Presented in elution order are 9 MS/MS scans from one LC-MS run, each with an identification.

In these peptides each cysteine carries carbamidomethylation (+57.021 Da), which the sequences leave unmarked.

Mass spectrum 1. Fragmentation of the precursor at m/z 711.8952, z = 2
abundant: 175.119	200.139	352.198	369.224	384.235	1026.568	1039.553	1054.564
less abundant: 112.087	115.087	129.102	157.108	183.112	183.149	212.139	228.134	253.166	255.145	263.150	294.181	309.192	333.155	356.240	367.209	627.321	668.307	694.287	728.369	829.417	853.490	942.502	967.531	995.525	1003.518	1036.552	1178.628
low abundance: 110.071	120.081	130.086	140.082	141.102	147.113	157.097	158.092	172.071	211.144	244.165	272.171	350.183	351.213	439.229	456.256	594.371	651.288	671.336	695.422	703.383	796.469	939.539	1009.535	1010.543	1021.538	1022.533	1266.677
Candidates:
1. NIRPITTGNSPPR - confident, 99%
Explained intensity: 81%; Bond coverage: 11 of 12; Protein match: Replication protein A 70 kDa DNA-binding subunit (RPA1, P27694); Order not fixed by the main ion series: N1-I2
Labelled peaks: 175.119: y1 +R, 272.171: y2 +P, 369.224: y3 +P, 456.256: y4 +S, 627.321: y6 +GN, 728.369: y7 +T, 829.417: y8 +T, 942.502: y9 +I, 1039.553: y10 +P, 228.134: b2 +NI, 384.235: b3 +R, 594.371: b5 +PI, 695.422: b6 +T, 796.469: b7 +T, 853.490: b8 +G, 967.531: b9 +N, 1054.564: b10 +S, 157.108: y1-H2O, 158.092: y1-NH3, 255.145: y2-NH3, 351.213: y3-H2O, 352.198: y3-NH3, 439.229: y4-NH3, 1021.538: y10-H2O, 1022.533: y10-NH3, 1178.628: y11-NH3, 367.209: b3-NH3, 1036.552: b10-H2O, 200.139: a2, 356.240: a3, 939.539: a9, 1026.568: a10, 703.383: precursor-NH3²⁺, 172.071: internal-GN, 183.149: internal-PI-CO, 211.144: internal-PI, 112.087: Imm-R-NH3

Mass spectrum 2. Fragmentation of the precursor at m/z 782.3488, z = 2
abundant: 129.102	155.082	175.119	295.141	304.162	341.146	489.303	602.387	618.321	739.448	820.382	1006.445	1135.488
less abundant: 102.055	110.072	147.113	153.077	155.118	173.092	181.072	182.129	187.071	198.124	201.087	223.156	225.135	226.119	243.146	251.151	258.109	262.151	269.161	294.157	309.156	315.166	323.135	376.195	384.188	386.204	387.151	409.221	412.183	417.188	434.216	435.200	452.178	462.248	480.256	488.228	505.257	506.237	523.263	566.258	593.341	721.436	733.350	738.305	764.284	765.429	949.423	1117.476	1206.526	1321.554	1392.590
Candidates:
1. [Carbamyl]-KADAEGESDLENSR - confident, 99%
Explained intensity: 39%; Bond coverage: 12 of 13; Protein match: Talin-1 (TLN1, Q9Y490); Order not fixed by the main ion series: L10-E11
Labelled peaks: 175.119: y1 +R, 262.151: y2 +S, 376.195: y3 +N, 618.321: y5 +LE, 733.350: y6 +D, 820.382: y7 +S, 949.423: y8 +E, 1006.445: y9 +G, 1135.488: y10 +E, 1206.526: y11 +A, 1321.554: y12 +D, 1392.590: y13 +A, 243.146: b2 +[Carbamyl]-KA, 1117.476: y10-H2O, 225.135: b2-H2O, 226.119: b2-NH3, 341.146: b3-NH3, 412.183: b4-NH3, 258.109: internal-ADA, 387.151: internal-ADAE, 102.055: Imm-E

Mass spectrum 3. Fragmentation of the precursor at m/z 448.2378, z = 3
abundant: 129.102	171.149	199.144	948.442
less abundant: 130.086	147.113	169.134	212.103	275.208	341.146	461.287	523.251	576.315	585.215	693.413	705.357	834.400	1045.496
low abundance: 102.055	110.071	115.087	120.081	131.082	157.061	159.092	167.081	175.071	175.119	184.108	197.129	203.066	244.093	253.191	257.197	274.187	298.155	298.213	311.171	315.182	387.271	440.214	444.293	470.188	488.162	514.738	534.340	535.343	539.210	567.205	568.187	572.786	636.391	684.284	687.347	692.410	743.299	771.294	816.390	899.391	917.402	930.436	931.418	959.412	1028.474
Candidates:
1. VVVPNEEDWKK - confident, 99%
Explained intensity: 86%; Bond coverage: 9 of 10; Protein match: Heterogeneous nuclear ribonucleoprotein U-like protein 2 (HNRNPUL2, Q1KMD3); Order not fixed by the main ion series: none
Labelled peaks: 147.113: y1 +K, 275.208: y2 +K, 461.287: y3 +W, 576.315: y4 +D, 705.357: y5 +E, 834.400: y6 +E, 948.442: y7 +N, 1045.496: y8 +P, 523.251: y8²⁺, 572.786: y9²⁺ +V, 199.144: b2 +VV, 298.213: b3 +V, 129.102: y1-H2O, 130.086: y1-NH3, 257.197: y2-H2O, 687.347: y5-H2O, 816.390: y6-H2O, 930.436: y7-H2O, 931.418: y7-NH3, 1028.474: y8-NH3, 514.738: y8-NH3²⁺, 171.149: a2, 169.134: internal-VP-CO, 184.108: internal-PN-CO, 197.129: internal-VP, 212.103: internal-PN, 244.093: internal-NE, 311.171: internal-VPN, 315.182: internal-WK, 341.146: internal-PNE, 440.214: internal-VPNE, 470.188: internal-PNEE, 488.162: internal-NEED, 585.215: internal-PNEED, 771.294: internal-PNEEDW, 102.055: Imm-E, 159.092: Imm-W

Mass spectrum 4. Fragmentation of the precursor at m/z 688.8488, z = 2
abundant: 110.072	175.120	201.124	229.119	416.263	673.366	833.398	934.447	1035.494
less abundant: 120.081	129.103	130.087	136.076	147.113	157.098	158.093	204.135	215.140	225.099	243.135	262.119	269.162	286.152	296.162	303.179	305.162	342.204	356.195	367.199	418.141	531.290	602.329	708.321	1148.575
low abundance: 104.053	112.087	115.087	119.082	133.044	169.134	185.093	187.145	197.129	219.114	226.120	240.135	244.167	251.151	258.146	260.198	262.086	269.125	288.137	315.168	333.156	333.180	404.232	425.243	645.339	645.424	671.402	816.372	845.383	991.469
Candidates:
1. DILTTCAADIQR - confident, 99%
Explained intensity: 64%; Bond coverage: 10 of 11; Protein match: U5 small nuclear ribonucleoprotein 200 kDa helicase (SNRNP200, O75643); Order not fixed by the main ion series: D1-I2
Labelled peaks: 175.120: y1 +R, 303.179: y2 +Q, 416.263: y3 +I, 531.290: y4 +D, 602.329: y5 +A, 673.366: y6 +A, 833.398: y7 +C, 934.447: y8 +T, 1035.494: y9 +T, 1148.575: y10 +L, 229.119: b2 +DI, 342.204: b3 +L, 158.093: y1-NH3, 286.152: y2-NH3, 816.372: y7-NH3, 425.243: b4-H2O, 201.124: a2, 187.145: internal-LT-CO, 197.129: internal-LT-H2O, 215.140: internal-LT, 262.086: internal-TC, 418.141: internal-CAAD, 112.087: Imm-R-NH3, 133.044: Imm-C(cam)

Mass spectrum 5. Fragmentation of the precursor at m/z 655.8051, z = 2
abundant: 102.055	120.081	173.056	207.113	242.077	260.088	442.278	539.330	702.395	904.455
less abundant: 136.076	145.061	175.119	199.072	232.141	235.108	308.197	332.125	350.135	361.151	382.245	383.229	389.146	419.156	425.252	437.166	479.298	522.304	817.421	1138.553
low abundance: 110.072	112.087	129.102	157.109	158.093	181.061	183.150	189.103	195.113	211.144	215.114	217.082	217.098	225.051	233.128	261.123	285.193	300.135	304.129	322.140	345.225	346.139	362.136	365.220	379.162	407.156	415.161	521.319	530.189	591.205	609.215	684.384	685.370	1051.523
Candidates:
1. [Carbamyl]-ESFSDYPPLGR - confident, 99%
Explained intensity: 88%; Bond coverage: 10 of 10; Order not fixed by the main ion series: none
Labelled peaks: 175.119: y1 +R, 232.141: y2 +G, 345.225: y3 +L, 442.278: y4 +P, 539.330: y5 +P, 702.395: y6 +Y, 817.421: y7 +D, 904.455: y8 +S, 1051.523: y9 +F, 1138.553: y10 +S, 173.056: b1 +[Carbamyl]-E, 260.088: b2 +S, 407.156: b3 +F, 609.215: b5 +SD, 157.109: y1-H2O, 158.093: y1-NH3, 215.114: y2-NH3, 425.252: y4-NH3, 522.304: y5-NH3, 685.370: y6-NH3, 242.077: b2-H2O, 389.146: b3-H2O, 591.205: b5-H2O, 145.061: a1, 379.162: a3, 183.150: internal-PL-CO, 195.113: internal-PP, 207.113: internal-SF-CO, 211.144: internal-PL, 217.098: internal-SF-H2O, 233.128: internal-YP-CO, 235.108: internal-SF, 261.123: internal-YP, 304.129: internal-SFS-H2O, 308.197: internal-PPL, 322.140: internal-SFS, 332.125: internal-FSD-H2O, 350.135: internal-FSD, 365.220: internal-PPLG, 437.166: internal-SFSD, 102.055: Imm-E, 112.087: Imm-R-NH3, 120.081: Imm-F, 136.076: Imm-Y

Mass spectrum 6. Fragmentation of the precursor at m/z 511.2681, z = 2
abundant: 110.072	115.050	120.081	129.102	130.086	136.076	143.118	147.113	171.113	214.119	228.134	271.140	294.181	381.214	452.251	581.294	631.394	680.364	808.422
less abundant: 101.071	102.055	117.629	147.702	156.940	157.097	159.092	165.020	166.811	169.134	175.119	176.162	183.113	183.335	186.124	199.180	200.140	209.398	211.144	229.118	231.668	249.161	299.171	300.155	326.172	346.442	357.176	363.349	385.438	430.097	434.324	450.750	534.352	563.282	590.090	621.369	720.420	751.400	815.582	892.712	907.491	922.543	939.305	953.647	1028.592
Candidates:
1. [Carbamyl]-AVGAVEASFK - confident, 99%
Explained intensity: 70%; Bond coverage: 9 of 9; Protein match: Pyruvate kinase PKM (PKM, P14618); Order not fixed by the main ion series: none
Labelled peaks: 147.113: y1 +K, 294.181: y2 +F, 381.214: y3 +S, 452.251: y4 +A, 581.294: y5 +E, 680.364: y6 +V, 751.400: y7 +A, 808.422: y8 +G, 907.491: y9 +V, 115.050: b1 +[Carbamyl]-A, 214.119: b2 +V, 271.140: b3 +G, 129.102: y1-H2O, 130.086: y1-NH3, 563.282: y5-H2O, 186.124: a2, 143.118: internal-AV-CO, 157.097: internal-VG, 171.113: internal-AV, 228.134: internal-VGA, 229.118: internal-VE, 300.155: internal-AVE, 357.176: internal-GAVE, 102.055: Imm-E, 120.081: Imm-F

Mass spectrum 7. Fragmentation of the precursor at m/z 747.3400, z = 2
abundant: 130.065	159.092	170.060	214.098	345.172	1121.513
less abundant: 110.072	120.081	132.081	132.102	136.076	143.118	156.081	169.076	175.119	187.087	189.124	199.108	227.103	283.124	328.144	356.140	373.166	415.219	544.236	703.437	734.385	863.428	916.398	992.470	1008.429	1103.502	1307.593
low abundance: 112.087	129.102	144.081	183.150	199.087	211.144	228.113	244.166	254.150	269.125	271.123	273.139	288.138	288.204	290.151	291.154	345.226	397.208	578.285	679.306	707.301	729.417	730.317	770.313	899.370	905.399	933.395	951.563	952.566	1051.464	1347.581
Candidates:
1. WWEEERYPEGI - confident, 99%
Explained intensity: 47%; Bond coverage: 9 of 10; Protein match: DNA topoisomerase 1 (TOP1, P11387); Order not fixed by the main ion series: P8-E9
Labelled peaks: 132.102: y1 +I, 189.124: y2 +G, 415.219: y4 +PE, 578.285: y5 +Y, 734.385: y6 +R, 863.428: y7 +E, 992.470: y8 +E, 1121.513: y9 +E, 1307.593: y10 +W, 373.166: b2 +WW, 916.398: b6, 397.208: y4-H2O, 1103.502: y9-H2O, 899.370: b6-NH3, 345.172: a2, 199.108: internal-PE-CO, 227.103: internal-PE, 544.236: internal-EEER, 112.087: Imm-R-NH3, 136.076: Imm-Y, 159.092: Imm-W

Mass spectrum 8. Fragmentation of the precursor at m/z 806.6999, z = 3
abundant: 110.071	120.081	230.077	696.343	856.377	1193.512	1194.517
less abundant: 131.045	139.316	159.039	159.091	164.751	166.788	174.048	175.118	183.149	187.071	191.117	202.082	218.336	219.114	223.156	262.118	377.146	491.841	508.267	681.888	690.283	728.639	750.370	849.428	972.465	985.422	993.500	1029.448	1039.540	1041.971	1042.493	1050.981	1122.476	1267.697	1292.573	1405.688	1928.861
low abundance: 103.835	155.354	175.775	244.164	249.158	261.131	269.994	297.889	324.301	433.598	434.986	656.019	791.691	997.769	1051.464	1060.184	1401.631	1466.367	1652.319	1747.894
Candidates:
1. [Carbamyl]-DAFNQAWHLVAHECPNYFR - confident, 99%
Explained intensity: 64%; Bond coverage: 11 of 18; Protein match: Aflatoxin B1 aldehyde reductase member 2 (AKR7A2, O43488); Order not fixed by the main ion series: N4-A6, W7-L9, P15-F18
Labelled peaks: 175.118: y1 +R, 696.343: y5, 856.377: y6 +C, 985.422: y7 +E, 1122.476: y8 +H, 1193.512: y9 +A, 1292.573: y10 +V, 159.039: b1 +[Carbamyl]-D, 230.077: b2 +A, 377.146: b3 +F, 690.283: b6 +NQA, 131.045: a1, 202.082: a2, 191.117: internal-AF-CO, 219.114: internal-AF, 262.118: internal-FN, 508.267: internal-AWHL, 110.071: Imm-H, 120.081: Imm-F, 159.091: Imm-W, 1194.517: y9 iso1

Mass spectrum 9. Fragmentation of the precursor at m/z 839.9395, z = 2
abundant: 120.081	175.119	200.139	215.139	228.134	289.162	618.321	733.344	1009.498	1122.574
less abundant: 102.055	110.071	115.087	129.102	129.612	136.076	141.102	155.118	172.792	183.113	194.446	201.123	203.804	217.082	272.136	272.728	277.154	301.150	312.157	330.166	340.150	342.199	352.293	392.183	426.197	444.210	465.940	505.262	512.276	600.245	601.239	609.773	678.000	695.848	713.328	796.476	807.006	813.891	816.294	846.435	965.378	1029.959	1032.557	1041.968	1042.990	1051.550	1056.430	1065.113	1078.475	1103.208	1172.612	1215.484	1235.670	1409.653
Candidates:
1. NLTDLLYLDLSENR - confident, 99%
Explained intensity: 64%; Bond coverage: 9 of 13; Protein match: Protein flightless-1 homolog (FLII, Q13045); Order not fixed by the main ion series: N1-L2, T3-D4, L10-E12
Labelled peaks: 175.119: y1 +R, 289.162: y2 +N, 618.321: y5 +LSE, 733.344: y6 +D, 846.435: y7 +L, 1009.498: y8 +Y, 1122.574: y9 +L, 1235.670: y10 +L, 228.134: b2 +NL, 444.210: b4 +TD, 272.136: y2-NH3, 312.157: b3-NH3, 426.197: b4-H2O, 200.139: a2, 183.113: internal-LS-H2O, 201.123: internal-LS, 215.139: internal-LT, 217.082: internal-TD, 277.154: internal-LY, 330.166: internal-LTD, 392.183: internal-YLD, 102.055: Imm-E, 136.076: Imm-Y

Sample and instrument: Sample from Homo sapiens. Experimental condition: clinical group: histologically normal; time: adult; material: monocytes; extract: basic reversed-phase peptide fractionation; method: basic reversed-phase fractionation, LTQ Orbitrap Velos; fraction: 15. Fragmentation was done with HCD.